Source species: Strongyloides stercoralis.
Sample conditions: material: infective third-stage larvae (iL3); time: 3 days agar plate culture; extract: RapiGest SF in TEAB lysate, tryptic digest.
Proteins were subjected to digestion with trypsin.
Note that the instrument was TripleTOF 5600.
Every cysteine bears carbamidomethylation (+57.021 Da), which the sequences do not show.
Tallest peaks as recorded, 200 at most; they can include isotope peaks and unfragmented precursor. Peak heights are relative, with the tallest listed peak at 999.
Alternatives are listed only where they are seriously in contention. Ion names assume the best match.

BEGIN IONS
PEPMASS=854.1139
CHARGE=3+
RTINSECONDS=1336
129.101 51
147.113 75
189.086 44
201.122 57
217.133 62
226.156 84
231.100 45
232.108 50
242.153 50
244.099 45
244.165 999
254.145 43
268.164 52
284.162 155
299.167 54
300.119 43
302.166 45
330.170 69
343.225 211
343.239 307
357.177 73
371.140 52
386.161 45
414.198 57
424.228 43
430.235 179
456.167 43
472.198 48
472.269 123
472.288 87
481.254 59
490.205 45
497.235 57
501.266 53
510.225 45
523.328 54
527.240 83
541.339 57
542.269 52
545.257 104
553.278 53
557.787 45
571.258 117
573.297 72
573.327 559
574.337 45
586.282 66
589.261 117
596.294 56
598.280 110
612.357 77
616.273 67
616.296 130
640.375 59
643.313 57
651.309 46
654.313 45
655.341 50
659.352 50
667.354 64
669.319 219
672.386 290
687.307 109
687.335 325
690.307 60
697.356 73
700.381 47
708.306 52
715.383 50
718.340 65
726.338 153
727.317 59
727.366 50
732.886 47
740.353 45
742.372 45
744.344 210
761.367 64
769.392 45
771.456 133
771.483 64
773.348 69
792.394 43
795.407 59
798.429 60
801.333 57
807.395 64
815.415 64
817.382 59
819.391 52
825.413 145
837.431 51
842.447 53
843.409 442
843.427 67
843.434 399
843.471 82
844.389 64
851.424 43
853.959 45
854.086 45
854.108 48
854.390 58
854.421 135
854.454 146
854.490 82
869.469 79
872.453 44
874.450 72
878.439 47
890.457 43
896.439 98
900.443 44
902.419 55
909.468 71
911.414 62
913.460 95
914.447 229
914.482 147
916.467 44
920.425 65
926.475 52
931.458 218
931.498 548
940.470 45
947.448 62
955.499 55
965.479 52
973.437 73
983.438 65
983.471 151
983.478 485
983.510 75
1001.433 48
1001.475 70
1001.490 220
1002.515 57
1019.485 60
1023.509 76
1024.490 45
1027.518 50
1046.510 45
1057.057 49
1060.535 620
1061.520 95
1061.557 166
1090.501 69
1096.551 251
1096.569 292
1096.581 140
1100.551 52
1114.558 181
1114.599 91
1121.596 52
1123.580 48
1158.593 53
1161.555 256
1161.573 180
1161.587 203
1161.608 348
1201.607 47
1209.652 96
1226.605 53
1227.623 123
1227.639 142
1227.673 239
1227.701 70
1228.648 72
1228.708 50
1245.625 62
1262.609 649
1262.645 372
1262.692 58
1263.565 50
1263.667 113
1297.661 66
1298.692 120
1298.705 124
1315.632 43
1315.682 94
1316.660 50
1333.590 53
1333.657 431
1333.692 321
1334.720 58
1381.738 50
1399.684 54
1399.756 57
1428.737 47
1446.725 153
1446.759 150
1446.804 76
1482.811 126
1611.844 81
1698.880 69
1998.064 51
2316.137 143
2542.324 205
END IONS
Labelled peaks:
147.11 y1
244.17 y2
343.24 y3
472.27 y4
573.33 y5
672.39 y6
771.46 y7
931.50 y8
1060.54 y9
1161.59 y10
1262.65 y11
1333.66 y12
1446.76 y13
189.09 b2
302.17 b3
430.24 b4
545.26 b5
616.30 b6
687.34 b7
744.34 b8
843.43 b9
914.45 b10
1001.49 b11
1114.56 b12
1227.67 b13
1298.69 b14
1399.76 b15
226.16 y2-H2O
914.48 y8-NH3
1245.63 y11-NH3
1315.68 y12-H2O
1316.66 y12-NH3
1428.74 y13-H2O
815.42 y15-NH3 2+
1998.06 y20-H2O
1057.06 y21-H2O 2+
284.16 b3-H2O
527.24 b5-H2O
598.28 b6-H2O
669.32 b7-H2O
726.34 b8-H2O
727.32 b8-NH3
825.41 b9-H2O
896.44 b10-H2O
983.48 b11-H2O
1096.57 b12-H2O
1209.65 b13-H2O
1381.74 b15-H2O
1482.81 b16-H2O
1611.84 b17-H2O
854.11 precursor 3+
201.12 int(SL)
231.10 int(TE)
242.15 int(LQ)
357.18 int(LQD)
Proposed peptide: TSLQDAAGVASLLATTECVVTEVPK
Estimated probability: 0.99
Other candidates: none in contention
PTMs: only the fixed ones
Theoretical neutral mass: 2559.3102 Da
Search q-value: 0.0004
Neutral mass: 2559.320 Da